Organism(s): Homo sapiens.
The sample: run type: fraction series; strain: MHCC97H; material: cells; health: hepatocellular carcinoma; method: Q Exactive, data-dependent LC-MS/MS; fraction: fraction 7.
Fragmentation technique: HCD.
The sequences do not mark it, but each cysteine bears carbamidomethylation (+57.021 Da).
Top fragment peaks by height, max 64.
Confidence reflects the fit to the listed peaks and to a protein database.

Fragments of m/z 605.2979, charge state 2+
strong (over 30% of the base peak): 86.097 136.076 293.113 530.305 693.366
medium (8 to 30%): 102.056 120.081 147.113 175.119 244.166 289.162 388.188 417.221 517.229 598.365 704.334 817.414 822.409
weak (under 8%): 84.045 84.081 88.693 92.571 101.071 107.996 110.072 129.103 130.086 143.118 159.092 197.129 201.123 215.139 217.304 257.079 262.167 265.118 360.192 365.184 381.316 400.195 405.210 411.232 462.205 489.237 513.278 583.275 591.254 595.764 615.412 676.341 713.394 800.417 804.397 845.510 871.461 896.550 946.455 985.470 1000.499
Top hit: (-17.03)-QLYEYLQNR
Reliability: very high, 99%
Molecular formula: C55H80N14O17 | Mass error: -1.1 ppm | Explained intensity: 73% | Cleavages seen: 7 of 8 | Source protein: Nucleolar protein 58 (NOP58, Q9Y2X3) | Protein's organism: Homo sapiens | Order taken from the database: Q1-L2
Ion assignments: 136.076 [imm Y], 693.366 [y5], 530.305 [y4], 86.097 [imm L/I], 293.113 [YE internal], 417.221 [y3], 822.409 [y6], 388.188 [b3], 102.056 [imm E], 517.229 [b4], 175.119 [y1], 289.162 [y2], 265.118 [YE-CO internal], 676.341 [y5-NH3], 804.397 [y6-H2O], 84.045 [a1], 101.071 [imm Q], 360.192 [a3], 400.195 [y3-NH3], 197.129 [a2], 513.278 [y4-NH3], 489.237 [a4], 985.470 [y7], 405.210 [YLQ internal]